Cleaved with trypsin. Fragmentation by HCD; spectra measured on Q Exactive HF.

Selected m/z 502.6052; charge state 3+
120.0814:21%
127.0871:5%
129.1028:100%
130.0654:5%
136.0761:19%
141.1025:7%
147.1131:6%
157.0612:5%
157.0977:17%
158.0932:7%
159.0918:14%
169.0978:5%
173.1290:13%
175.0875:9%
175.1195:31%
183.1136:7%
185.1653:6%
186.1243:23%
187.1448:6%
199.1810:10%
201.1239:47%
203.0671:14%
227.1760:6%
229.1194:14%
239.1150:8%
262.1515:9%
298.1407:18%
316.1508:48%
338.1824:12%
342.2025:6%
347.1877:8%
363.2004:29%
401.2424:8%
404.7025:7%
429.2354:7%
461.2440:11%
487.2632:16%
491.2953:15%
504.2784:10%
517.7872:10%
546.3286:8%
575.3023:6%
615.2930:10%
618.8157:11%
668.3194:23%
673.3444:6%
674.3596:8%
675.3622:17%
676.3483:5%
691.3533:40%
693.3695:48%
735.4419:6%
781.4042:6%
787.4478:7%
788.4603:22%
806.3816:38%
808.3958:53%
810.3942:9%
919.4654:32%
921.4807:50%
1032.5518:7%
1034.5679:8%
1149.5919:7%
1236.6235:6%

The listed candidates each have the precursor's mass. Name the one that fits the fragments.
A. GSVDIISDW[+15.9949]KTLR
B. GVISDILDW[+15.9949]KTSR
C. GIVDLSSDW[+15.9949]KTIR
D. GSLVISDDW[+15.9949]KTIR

Candidate B: GVISDILDW[+15.9949]KTSR.

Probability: 0.90
Assignments: a2 at 129.1028; b2 at 157.0977; y1-NH3 at 158.0932; imm(W) at 159.0918; int. IS-CO at 173.1290; y1 at 175.1195; int. IS-H2O at 183.1136; int. IL-CO at 199.1810; int. IS at 201.1239; int. SD at 203.0671; int. IL at 227.1760; int. DI at 229.1194; y2 at 262.1515; int. ISD-H2O at 298.1407; int. ISD at 316.1508; y5-H2O++ at 338.1824; int. DIL at 342.2025; y5++ at 347.1877; y3 at 363.2004; y6++ at 404.7025; int. ISDI at 429.2354; y7++ at 461.2440; y4 at 491.2953; y8++ at 517.7872; y9++ at 575.3023; y10++ at 618.8157; y11++ at 675.3622; y5-NH3 at 676.3483; y5 at 693.3695; y6 at 808.3958; y7 at 921.4807; y8 at 1034.5679; y9 at 1149.5919; y10 at 1236.6235